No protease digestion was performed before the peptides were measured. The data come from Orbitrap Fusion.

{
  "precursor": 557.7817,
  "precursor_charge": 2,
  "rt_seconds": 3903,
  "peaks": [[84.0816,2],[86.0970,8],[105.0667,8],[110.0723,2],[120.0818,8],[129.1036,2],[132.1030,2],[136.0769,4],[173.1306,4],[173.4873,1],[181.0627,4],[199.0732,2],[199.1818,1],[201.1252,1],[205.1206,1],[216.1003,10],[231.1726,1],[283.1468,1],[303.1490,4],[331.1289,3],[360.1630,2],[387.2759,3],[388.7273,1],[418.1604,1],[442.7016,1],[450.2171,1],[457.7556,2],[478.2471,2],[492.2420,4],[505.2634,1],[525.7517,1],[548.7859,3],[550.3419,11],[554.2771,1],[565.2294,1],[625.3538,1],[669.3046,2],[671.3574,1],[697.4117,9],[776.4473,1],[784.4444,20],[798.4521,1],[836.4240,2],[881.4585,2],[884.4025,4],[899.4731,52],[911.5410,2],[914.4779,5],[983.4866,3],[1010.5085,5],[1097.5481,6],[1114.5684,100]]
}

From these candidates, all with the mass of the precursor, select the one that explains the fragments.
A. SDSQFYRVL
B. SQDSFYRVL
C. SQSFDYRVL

B.

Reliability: 0.99
Fragment annotation:
86.0970 → L/I immonium
120.0818 → F immonium
132.1030 → y1
136.0769 → Y immonium
199.0732 → b2-17
216.1003 → b2
231.1726 → y2
331.1289 → b3
387.2759 → y3
418.1604 → b4
442.7016 → b7(2+)
492.2420 → b8(2+)
505.2634 → y8-18(2+)
548.7859 → precursor-18(2+)
550.3419 → y4
554.2771 → int. SFYR
565.2294 → b5
697.4117 → y5
784.4444 → y6
881.4585 → y7-18
884.4025 → b7
899.4731 → y7
1010.5085 → y8-17
1114.5684 → precursor